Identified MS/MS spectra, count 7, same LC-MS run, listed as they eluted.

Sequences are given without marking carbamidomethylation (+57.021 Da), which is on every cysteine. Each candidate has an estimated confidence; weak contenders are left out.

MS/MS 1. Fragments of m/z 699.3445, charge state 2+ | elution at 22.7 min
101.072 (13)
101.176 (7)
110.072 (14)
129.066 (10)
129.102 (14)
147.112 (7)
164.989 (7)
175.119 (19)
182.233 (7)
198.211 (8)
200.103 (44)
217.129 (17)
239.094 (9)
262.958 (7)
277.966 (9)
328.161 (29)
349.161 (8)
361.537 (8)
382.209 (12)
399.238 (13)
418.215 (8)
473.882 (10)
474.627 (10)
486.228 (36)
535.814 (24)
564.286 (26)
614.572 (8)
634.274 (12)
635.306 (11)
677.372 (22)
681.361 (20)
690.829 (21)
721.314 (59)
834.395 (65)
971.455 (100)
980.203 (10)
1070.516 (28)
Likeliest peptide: GAAQVHISSENER
How sure: secure, 99%
Chemical formula: C56H92N20O22; Precursor error: +3.5 ppm
Fragment assignments:
101.072 (13) "a2"
101.176 (7) "?"
110.072 (14) "imm H"
129.066 (10) "b2"
129.102 (14) "?"
147.112 (7) "?"
164.989 (7) "?"
175.119 (19) "y1"
182.233 (7) "?"
198.211 (8) "?"
200.103 (44) "b3"
217.129 (17) "?"
239.094 (9) "?"
262.958 (7) "?"
277.966 (9) "?"
328.161 (29) "b4"
349.161 (8) "?"
361.537 (8) "?"
382.209 (12) "?"
399.238 (13) "?"
418.215 (8) "?"
473.882 (10) "?"
474.627 (10) "?"
486.228 (36) "y8²⁺"
535.814 (24) "?"
564.286 (26) "b6"
614.572 (8) "?"
634.274 (12) "y5"
635.306 (11) "y11²⁺"
677.372 (22) "b7"
681.361 (20) "?"
690.829 (21) "parent-NH3²⁺"
721.314 (59) "y6"
834.395 (65) "y7"
971.455 (100) "y8"
980.203 (10) "?"
1070.516 (28) "y9"

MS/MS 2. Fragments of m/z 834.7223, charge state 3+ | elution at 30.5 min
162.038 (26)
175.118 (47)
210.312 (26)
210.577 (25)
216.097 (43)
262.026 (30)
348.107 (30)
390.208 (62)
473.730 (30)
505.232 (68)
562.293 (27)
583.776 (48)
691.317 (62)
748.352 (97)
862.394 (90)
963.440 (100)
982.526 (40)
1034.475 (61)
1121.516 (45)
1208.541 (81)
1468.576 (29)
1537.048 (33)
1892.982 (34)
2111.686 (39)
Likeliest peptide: KSQAFSGSATNSQSSATNGSVDGSAR
How sure: probable, 90%
Chemical formula: C98H160N34O43; Precursor error: +2.9 ppm
Fragment assignments:
162.038 (26) "?"
175.118 (47) "y1"
210.312 (26) "?"
210.577 (25) "?"
216.097 (43) "int(SQ)"
262.026 (30) "?"
348.107 (30) "?"
390.208 (62) "y4"
473.730 (30) "?"
505.232 (68) "y5"
562.293 (27) "b5"
583.776 (48) "b12²⁺"
691.317 (62) "b14²⁺"
748.352 (97) "y8"
862.394 (90) "y9"
963.440 (100) "y10"
982.526 (40) "?"
1034.475 (61) "y11"
1121.516 (45) "y12"
1208.541 (81) "y13"
1468.576 (29) "?"
1537.048 (33) "?"
1892.982 (34) "?"
2111.686 (39) "?"

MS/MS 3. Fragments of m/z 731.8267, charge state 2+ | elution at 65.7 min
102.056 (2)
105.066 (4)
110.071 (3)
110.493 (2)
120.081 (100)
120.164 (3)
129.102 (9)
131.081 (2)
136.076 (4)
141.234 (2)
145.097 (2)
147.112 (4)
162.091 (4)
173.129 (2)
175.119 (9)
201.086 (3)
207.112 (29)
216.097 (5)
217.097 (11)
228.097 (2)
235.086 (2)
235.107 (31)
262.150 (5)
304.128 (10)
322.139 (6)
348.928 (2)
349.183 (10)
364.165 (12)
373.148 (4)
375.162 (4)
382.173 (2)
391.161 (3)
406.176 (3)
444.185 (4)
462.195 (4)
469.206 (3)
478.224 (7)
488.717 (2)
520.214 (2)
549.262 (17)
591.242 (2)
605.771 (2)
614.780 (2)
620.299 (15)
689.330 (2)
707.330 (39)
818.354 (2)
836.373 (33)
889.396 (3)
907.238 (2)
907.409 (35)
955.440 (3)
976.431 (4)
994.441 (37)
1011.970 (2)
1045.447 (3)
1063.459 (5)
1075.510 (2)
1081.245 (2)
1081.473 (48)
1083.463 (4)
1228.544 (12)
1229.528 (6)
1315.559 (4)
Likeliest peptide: FSFSSAESAAESSR
How sure: secure, 99%
Chemical formula: C61H91N17O25; Precursor error: +1.1 ppm
Fragment assignments:
102.056 (2) "imm E"
105.066 (4) "?"
110.071 (3) "?"
110.493 (2) "?"
120.081 (100) "imm F"
120.164 (3) "?"
129.102 (9) "?"
131.081 (2) "?"
136.076 (4) "?"
141.234 (2) "?"
145.097 (2) "?"
147.112 (4) "?"
162.091 (4) "?"
173.129 (2) "?"
175.119 (9) "y1"
201.086 (3) "int(AE)"
207.112 (29) "a2"
216.097 (5) "?"
217.097 (11) "b2-H2O"
228.097 (2) "?"
235.086 (2) "?"
235.107 (31) "b2"
262.150 (5) "y2"
304.128 (10) "int(SFS-H2O)"
322.139 (6) "int(SFS)"
348.928 (2) "?"
349.183 (10) "y3"
364.165 (12) "b3-H2O"
373.148 (4) "?"
375.162 (4) "?"
382.173 (2) "b3"
391.161 (3) "?"
406.176 (3) "?"
444.185 (4) "?"
462.195 (4) "?"
469.206 (3) "b4"
478.224 (7) "y4"
488.717 (2) "y10-H2O²⁺"
520.214 (2) "?"
549.262 (17) "y5"
591.242 (2) "?"
605.771 (2) "y12-H2O²⁺"
614.780 (2) "y12²⁺"
620.299 (15) "y6"
689.330 (2) "?"
707.330 (39) "y7"
818.354 (2) "y8-H2O"
836.373 (33) "y8"
889.396 (3) "y9-H2O"
907.238 (2) "?"
907.409 (35) "y9"
955.440 (3) "?"
976.431 (4) "y10-H2O"
994.441 (37) "y10"
1011.970 (2) "?"
1045.447 (3) "?"
1063.459 (5) "y11-H2O"
1075.510 (2) "?"
1081.245 (2) "?"
1081.473 (48) "y11"
1083.463 (4) "?"
1228.544 (12) "y12"
1229.528 (6) "?"
1315.559 (4) "?"

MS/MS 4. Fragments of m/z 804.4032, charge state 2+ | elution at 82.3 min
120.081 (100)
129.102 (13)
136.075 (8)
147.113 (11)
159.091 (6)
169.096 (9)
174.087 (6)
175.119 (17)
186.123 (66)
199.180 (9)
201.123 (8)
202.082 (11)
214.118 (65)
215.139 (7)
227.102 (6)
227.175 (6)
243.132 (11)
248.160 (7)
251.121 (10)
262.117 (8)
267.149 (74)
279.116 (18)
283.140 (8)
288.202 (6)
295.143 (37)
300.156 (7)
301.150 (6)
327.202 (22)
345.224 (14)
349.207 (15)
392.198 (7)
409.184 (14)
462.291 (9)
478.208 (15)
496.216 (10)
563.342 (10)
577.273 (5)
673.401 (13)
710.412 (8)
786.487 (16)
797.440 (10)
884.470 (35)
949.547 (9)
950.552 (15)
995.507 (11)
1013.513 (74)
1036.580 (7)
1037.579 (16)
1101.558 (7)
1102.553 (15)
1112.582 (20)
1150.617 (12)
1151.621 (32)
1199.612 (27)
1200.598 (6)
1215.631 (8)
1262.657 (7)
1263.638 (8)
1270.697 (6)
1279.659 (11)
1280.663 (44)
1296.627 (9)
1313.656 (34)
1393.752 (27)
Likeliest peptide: FFNSVESSFTLTTK
How sure: secure, 99%
Chemical formula: C74H110N16O24; Precursor error: +2.5 ppm; From protein: Plastid lipid-associated protein/fibrillin conserved domain-containing protein (AXG93_4548s1220, A0A176W8V6)
Fragment assignments:
120.081 (100) "imm F"
129.102 (13) "y1-H2O"
136.075 (8) "?"
147.113 (11) "y1"
159.091 (6) "?"
169.096 (9) "?"
174.087 (6) "int(NS-CO)"
175.119 (17) "?"
186.123 (66) "?"
199.180 (9) "?"
201.123 (8) "?"
202.082 (11) "int(NS)"
214.118 (65) "?"
215.139 (7) "int(TL)"
227.102 (6) "?"
227.175 (6) "?"
243.132 (11) "?"
248.160 (7) "y2"
251.121 (10) "?"
262.117 (8) "int(FN)"
267.149 (74) "a2"
279.116 (18) "?"
283.140 (8) "int(NSV-H2O)"
288.202 (6) "?"
295.143 (37) "b2"
300.156 (7) "?"
301.150 (6) "int(NSV)"
327.202 (22) "?"
345.224 (14) "?"
349.207 (15) "y3"
392.198 (7) "?"
409.184 (14) "b3"
462.291 (9) "y4"
478.208 (15) "b4-H2O"
496.216 (10) "b4"
563.342 (10) "y5"
577.273 (5) "b5-H2O"
673.401 (13) "?"
710.412 (8) "y6"
786.487 (16) "?"
797.440 (10) "y7"
884.470 (35) "y8"
949.547 (9) "?"
950.552 (15) "?"
995.507 (11) "y9-H2O"
1013.513 (74) "y9"
1036.580 (7) "?"
1037.579 (16) "?"
1101.558 (7) "?"
1102.553 (15) "?"
1112.582 (20) "y10"
1150.617 (12) "?"
1151.621 (32) "?"
1199.612 (27) "y11"
1200.598 (6) "?"
1215.631 (8) "?"
1262.657 (7) "?"
1263.638 (8) "?"
1270.697 (6) "?"
1279.659 (11) "?"
1280.663 (44) "?"
1296.627 (9) "y12-NH3"
1313.656 (34) "y12"
1393.752 (27) "?"

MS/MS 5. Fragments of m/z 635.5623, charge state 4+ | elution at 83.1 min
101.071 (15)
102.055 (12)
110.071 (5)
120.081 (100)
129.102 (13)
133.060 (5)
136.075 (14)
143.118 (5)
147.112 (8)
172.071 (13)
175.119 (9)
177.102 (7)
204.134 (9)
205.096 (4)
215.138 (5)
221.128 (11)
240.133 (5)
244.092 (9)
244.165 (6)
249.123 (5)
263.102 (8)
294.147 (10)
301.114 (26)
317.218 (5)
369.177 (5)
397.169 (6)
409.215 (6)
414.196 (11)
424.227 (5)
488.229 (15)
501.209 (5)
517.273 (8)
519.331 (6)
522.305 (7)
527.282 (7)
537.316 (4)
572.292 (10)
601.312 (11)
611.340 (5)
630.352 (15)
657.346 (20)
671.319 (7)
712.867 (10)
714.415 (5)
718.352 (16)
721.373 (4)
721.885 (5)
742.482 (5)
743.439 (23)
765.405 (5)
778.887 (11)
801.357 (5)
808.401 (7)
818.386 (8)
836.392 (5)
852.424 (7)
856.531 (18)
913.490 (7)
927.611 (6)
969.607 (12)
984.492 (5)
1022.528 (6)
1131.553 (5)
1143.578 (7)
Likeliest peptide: EKM[+15.9949]NLGFFDQGLTEAQLLGHM[+15.9949]K
How sure: probable, 90%
Chemical formula: C111H175N29O35S2; Precursor error: -1.8 ppm; From protein: Glycine cleavage system P protein (AXG93_1062s1130, A0A176W5Y8)
Fragment assignments:
101.071 (15) "imm Q"
102.055 (12) "a1"
110.071 (5) "imm H"
120.081 (100) "imm F"
129.102 (13) "y1-H2O"
133.060 (5) "?"
136.075 (14) "?"
143.118 (5) "?"
147.112 (8) "y1"
172.071 (13) "?"
175.119 (9) "?"
177.102 (7) "int(GF-CO)"
204.134 (9) "?"
205.096 (4) "int(GF)"
215.138 (5) "int(LT)"
221.128 (11) "?"
240.133 (5) "b2-H2O"
244.092 (9) "int(DQ)"
244.165 (6) "?"
249.123 (5) "?"
263.102 (8) "int(FD)"
294.147 (10) "y2"
301.114 (26) "?"
317.218 (5) "?"
369.177 (5) "?"
397.169 (6) "?"
409.215 (6) "?"
414.196 (11) "?"
424.227 (5) "y4-CH4SO"
488.229 (15) "y4"
501.209 (5) "b4-H2O"
517.273 (8) "?"
519.331 (6) "?"
522.305 (7) "?"
527.282 (7) "?"
537.316 (4) "y5-CH4SO"
572.292 (10) "y10²⁺"
601.312 (11) "y5"
611.340 (5) "?"
630.352 (15) "?"
657.346 (20) "y12²⁺"
671.319 (7) "b6-H2O"
712.867 (10) "y13-NH3²⁺"
714.415 (5) "?"
718.352 (16) "?"
721.373 (4) "y13²⁺"
721.885 (5) "?"
742.482 (5) "?"
743.439 (23) "?"
765.405 (5) "?"
778.887 (11) "y14²⁺"
801.357 (5) "?"
808.401 (7) "a7"
818.386 (8) "b7-H2O"
836.392 (5) "b7"
852.424 (7) "y15²⁺"
856.531 (18) "?"
913.490 (7) "y8"
927.611 (6) "?"
969.607 (12) "?"
984.492 (5) "?"
1022.528 (6) "?"
1131.553 (5) "?"
1143.578 (7) "y10"
Probably mixed in: NGELLLLENVR (2+), giving b2 172.071, y1 175.119, b3 301.114, b4 414.196, y4 517.273, b5 527.282, y5 630.352, y6 743.439, y8 969.607

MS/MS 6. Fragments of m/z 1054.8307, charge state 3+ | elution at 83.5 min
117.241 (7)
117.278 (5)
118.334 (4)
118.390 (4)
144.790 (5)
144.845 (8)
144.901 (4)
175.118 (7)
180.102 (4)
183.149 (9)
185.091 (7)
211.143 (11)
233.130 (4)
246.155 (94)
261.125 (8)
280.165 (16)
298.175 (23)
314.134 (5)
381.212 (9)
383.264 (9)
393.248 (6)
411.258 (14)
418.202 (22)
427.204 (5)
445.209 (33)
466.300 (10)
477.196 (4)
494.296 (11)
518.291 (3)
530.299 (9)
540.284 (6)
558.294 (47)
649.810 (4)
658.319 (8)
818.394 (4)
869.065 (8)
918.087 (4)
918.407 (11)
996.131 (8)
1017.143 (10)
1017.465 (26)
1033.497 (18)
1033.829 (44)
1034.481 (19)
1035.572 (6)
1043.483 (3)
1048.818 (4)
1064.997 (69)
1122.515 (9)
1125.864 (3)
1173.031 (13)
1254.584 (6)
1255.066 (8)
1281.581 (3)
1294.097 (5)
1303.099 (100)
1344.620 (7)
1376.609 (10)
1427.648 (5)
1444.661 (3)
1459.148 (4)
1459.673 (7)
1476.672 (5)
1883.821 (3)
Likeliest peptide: LPSLM[+15.9949]PYTDPTTSYYTPPFRPTSDGDAR
How sure: probable, 90%
Chemical formula: C141H208N34O47S; Precursor error: +1.6 ppm; From protein: GBF-interacting protein 1 N-terminal domain-containing protein (AXG93_3415s1270, A0A176WEL4)
Fragment assignments:
117.241 (7) "?"
117.278 (5) "?"
118.334 (4) "?"
118.390 (4) "?"
144.790 (5) "?"
144.845 (8) "?"
144.901 (4) "?"
175.118 (7) "y1"
180.102 (4) "?"
183.149 (9) "a2"
185.091 (7) "int(PS)"
211.143 (11) "b2"
233.130 (4) "int(LM[+15.9949]-CO)"
246.155 (94) "y2"
261.125 (8) "int(LM[+15.9949])"
280.165 (16) "b3-H2O"
298.175 (23) "b3"
314.134 (5) "int(TDP)"
381.212 (9) "?"
383.264 (9) "a4"
393.248 (6) "b4-H2O"
411.258 (14) "b4"
418.202 (22) "y4"
427.204 (5) "?"
445.209 (33) "int(PSLM[+15.9949])"
466.300 (10) "?"
477.196 (4) "int(PYTD)"
494.296 (11) "b5-CH4SO"
518.291 (3) "?"
530.299 (9) "a5"
540.284 (6) "b5-H2O"
558.294 (47) "b5"
649.810 (4) "y12-NH3²⁺"
658.319 (8) "y12²⁺"
818.394 (4) "?"
869.065 (8) "?"
918.087 (4) "?"
918.407 (11) "?"
996.131 (8) "?"
1017.143 (10) "?"
1017.465 (26) "?"
1033.497 (18) "parent-CH4SO³⁺"
1033.829 (44) "parent-CH4SO³⁺ isotope"
1034.481 (19) "b9"
1035.572 (6) "?"
1043.483 (3) "?"
1048.818 (4) "parent-H2O³⁺"
1064.997 (69) "y19²⁺"
1122.515 (9) "y20²⁺"
1125.864 (3) "?"
1173.031 (13) "y21²⁺"
1254.584 (6) "?"
1255.066 (8) "?"
1281.581 (3) "?"
1294.097 (5) "y23-H2O²⁺"
1303.099 (100) "y23²⁺"
1344.620 (7) "?"
1376.609 (10) "y24²⁺"
1427.648 (5) "?"
1444.661 (3) "y26-CH4SO²⁺"
1459.148 (4) "b26²⁺"
1459.673 (7) "?"
1476.672 (5) "y26²⁺"
1883.821 (3) "?"

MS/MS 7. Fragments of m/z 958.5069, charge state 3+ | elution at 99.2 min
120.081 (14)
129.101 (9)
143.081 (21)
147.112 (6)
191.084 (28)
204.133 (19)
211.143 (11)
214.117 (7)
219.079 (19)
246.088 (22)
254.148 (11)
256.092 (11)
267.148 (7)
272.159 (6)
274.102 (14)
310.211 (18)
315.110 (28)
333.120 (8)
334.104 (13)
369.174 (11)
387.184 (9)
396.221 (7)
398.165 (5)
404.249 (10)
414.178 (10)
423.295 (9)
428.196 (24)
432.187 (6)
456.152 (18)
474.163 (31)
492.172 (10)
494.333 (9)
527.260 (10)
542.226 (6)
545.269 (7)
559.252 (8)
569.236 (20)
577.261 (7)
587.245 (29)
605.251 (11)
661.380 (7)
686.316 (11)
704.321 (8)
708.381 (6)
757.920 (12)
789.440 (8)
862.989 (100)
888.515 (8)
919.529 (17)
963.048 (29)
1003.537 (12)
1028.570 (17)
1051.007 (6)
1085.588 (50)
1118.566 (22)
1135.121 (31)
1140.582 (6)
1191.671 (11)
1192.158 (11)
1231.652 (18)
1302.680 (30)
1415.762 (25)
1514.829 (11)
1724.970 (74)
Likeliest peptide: SMDGTLVNMSIPIVLAIDDVQKESIGK
How sure: secure, 99%
Chemical formula: C124H213N31O42S2; Precursor error: +2.2 ppm; From protein: sulfate adenylyltransferase (AXG93_2767s1070, A0A176VUX1)
Fragment assignments:
120.081 (14) "?"
129.101 (9) "y1-H2O"
143.081 (21) "?"
147.112 (6) "y1"
191.084 (28) "a2"
204.133 (19) "y2"
211.143 (11) "int(IP)"
214.117 (7) "int(VN)"
219.079 (19) "b2"
246.088 (22) "int(NM)"
254.148 (11) "int(GTL-H2O)"
256.092 (11) "int(DGT-H2O)"
267.148 (7) "y5²⁺"
272.159 (6) "int(GTL)"
274.102 (14) "int(DGT)"
310.211 (18) "int(PIV)"
315.110 (28) "int(NMS-H2O)"
333.120 (8) "int(NMS)"
334.104 (13) "b3"
369.174 (11) "?"
387.184 (9) "int(DGTL)"
396.221 (7) "?"
398.165 (5) "?"
404.249 (10) "y4"
414.178 (10) "?"
423.295 (9) "int(IPIV)"
428.196 (24) "?"
432.187 (6) "int(VNMS)"
456.152 (18) "?"
474.163 (31) "b5-H2O"
492.172 (10) "b5"
494.333 (9) "int(PIVLA)"
527.260 (10) "?"
542.226 (6) "?"
545.269 (7) "?"
559.252 (8) "?"
569.236 (20) "?"
577.261 (7) "a6"
587.245 (29) "b6-H2O"
605.251 (11) "b6"
661.380 (7) "y6"
686.316 (11) "b7-H2O"
704.321 (8) "b7"
708.381 (6) "y13²⁺"
757.920 (12) "y14²⁺"
789.440 (8) "y7"
862.989 (100) "y16²⁺"
888.515 (8) "y8"
919.529 (17) "y17²⁺"
963.048 (29) "y18²⁺"
1003.537 (12) "y9"
1028.570 (17) "y19²⁺"
1051.007 (6) "?"
1085.588 (50) "y20²⁺"
1118.566 (22) "y10"
1135.121 (31) "y21²⁺"
1140.582 (6) "?"
1191.671 (11) "y22²⁺"
1192.158 (11) "?"
1231.652 (18) "y11"
1302.680 (30) "y12"
1415.762 (25) "y13"
1514.829 (11) "y14"
1724.970 (74) "y16"

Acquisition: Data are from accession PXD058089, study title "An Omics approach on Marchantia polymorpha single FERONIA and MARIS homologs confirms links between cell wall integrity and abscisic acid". Organism: Marchantia polymorpha. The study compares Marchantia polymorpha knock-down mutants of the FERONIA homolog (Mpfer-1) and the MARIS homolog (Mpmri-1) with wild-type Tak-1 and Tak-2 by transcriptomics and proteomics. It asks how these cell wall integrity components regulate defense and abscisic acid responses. Conditions of this sample: run type: fraction series; material: thallus with rhizoids; pooled conditions: Tak-1, Tak-2, Mpfer-1, Mpmri-1; extract: strong cation exchange fractionation; fraction: SCX fraction 8. The protein sample was treated with trypsin for digestion. For these measurements the instrument was Q Exactive Plus and fragmentation was done by HCD.